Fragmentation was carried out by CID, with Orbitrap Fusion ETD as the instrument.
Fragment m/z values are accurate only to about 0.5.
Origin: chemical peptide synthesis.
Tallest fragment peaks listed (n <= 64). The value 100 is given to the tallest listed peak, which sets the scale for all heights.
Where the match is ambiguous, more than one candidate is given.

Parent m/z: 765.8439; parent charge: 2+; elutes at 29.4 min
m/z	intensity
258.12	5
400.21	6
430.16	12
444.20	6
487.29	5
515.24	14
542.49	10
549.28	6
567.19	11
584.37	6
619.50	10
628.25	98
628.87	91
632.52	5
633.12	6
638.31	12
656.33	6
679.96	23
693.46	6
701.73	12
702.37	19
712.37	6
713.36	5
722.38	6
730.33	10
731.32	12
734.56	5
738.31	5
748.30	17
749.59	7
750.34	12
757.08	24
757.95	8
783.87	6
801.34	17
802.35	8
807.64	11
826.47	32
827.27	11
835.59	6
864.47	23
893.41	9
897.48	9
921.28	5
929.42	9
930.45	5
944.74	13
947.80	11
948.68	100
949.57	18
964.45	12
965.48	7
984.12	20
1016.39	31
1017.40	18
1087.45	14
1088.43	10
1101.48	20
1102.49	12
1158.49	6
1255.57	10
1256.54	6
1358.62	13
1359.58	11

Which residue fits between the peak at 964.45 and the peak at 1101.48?
The gap comes to 137.03. The residue that fits is histidine (H), residue mass 137.06.

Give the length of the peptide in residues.
Peptide length = 15 residues.

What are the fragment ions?
628.25  y12²⁺
1016.39  y9
757.08  precursor-H2O²⁺
679.96  b13²⁺
1101.48  b11
1017.40  y9 13C
801.34  y7
515.24  b6
1087.45  y10
1358.62  b13
638.31  y6
1102.49  b11 13C
964.45  b10
701.73  y13²⁺
430.16  y4
567.19  y5
1359.58  b13 13C
1255.57  y12
730.33  b8
1088.43  y10 13C
929.42  y8
893.41  b9
802.35  y7 13C
965.48  b10 13C
549.28  y5-H2O
1256.54  y12 13C
444.20  b5
712.37  b8-H2O
584.37  b7-H2O
1158.49  y11
930.45  y8 13C
258.12  b3-H2O
487.29  a6

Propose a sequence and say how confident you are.
AGFPAASQYAHPC(cam)PG (confidence 0.99)

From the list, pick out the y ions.
y4, y5, y6, y7, y8, y9, y10, y11, y12 and y13.

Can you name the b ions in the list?
b5, b6, b8, b9, b10, b11 and b13.

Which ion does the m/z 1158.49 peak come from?
You are looking at y11 at m/z 1158.49, which corresponds to the last 11 residues (AASQYAHPCPG), charge 1+.